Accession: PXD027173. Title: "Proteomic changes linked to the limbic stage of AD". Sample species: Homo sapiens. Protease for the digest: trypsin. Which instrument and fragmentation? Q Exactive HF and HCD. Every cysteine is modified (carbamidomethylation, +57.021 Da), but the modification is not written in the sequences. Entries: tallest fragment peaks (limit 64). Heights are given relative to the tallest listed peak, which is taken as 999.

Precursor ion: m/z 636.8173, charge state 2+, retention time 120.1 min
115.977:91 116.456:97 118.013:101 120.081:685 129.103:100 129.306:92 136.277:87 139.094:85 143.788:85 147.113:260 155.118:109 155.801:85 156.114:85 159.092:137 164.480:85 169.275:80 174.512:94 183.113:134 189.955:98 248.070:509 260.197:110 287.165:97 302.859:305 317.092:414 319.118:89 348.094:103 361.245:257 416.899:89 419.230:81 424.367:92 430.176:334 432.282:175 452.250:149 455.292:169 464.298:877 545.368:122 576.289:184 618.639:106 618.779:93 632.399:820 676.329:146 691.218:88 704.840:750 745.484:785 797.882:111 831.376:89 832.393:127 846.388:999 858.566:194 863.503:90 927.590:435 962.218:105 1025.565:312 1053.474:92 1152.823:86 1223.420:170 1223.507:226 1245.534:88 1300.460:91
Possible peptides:
#1 SCS(ph)LLSLATIK (99%)
Mods: phosphorylation on S3
Precursor mass error: +0.3 ppm
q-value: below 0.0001
Source protein: E3 ubiquitin-protein ligase LRSAM1 (LRSAM1, Q6UWE0)
Protein's organism: Homo sapiens
Measured neutral mass: 1271.620 Da
Fragment annotation: 464.298 y9-H3PO4^2+; 632.399 y6; 745.484 y7; 248.070 b2; 927.590 y9-H3PO4; 317.092 b3-H3PO4; 430.176 b4-H3PO4; 1025.565 y9; 147.113 y1; 361.245 y3; 858.566 y8; 432.282 y4; 545.368 y5; 260.197 y2; 129.103 y1-H2O